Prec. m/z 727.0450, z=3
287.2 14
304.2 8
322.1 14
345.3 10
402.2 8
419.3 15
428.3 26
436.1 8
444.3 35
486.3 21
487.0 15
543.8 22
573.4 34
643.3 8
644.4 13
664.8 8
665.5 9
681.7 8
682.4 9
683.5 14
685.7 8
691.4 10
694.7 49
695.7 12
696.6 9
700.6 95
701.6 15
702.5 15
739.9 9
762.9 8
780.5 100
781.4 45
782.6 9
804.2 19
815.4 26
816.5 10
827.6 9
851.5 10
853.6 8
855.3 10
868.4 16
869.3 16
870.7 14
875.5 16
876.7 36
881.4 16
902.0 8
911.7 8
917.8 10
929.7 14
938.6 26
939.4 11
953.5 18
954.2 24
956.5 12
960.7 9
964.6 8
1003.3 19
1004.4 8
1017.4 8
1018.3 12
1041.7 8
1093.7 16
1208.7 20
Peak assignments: 287.2 b2-NH3 or y5++, 304.2 b2, 345.3 y3, 402.2 b3-NH3, 419.3 b3, 444.3 y4, 543.8 y9++, 573.4 y5, 664.8 y11++, 700.6 y12++, 780.5 b6, 781.4 b6 isotope, 804.2 b13++, 815.4 y7, 816.5 y7 isotope, 851.5 b7, 868.4 b14++, 881.4 y15++, 938.6 y16++, 964.6 b8, 1003.3 b17++, 1093.7 b9, 1208.7 b10
Candidates:
1) FRDFVDALEDRLEEVAVR: confident, 99%
PTMs: none
Elemental formula: C96H151N27O31
Theoretical neutral mass: 2178.1069 Da
Matched intensity: 51%
Bonds covered: 12 of 17
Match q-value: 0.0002
Neutral mass: 2178.113 Da
Order not fixed by the main ion series: F1-R2, F4-D6, L12-E13, A16-V17

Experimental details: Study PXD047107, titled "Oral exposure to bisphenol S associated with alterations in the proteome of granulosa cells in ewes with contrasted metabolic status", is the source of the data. The sample originates from Ovis aries. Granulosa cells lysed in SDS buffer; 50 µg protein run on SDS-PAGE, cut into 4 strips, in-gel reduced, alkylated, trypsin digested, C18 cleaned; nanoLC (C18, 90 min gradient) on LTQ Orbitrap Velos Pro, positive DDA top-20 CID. The digesting enzyme was trypsin. Analysis was carried out on LTQ Orbitrap Velos. Fragment masses are of low resolution, good to about 0.5 m/z.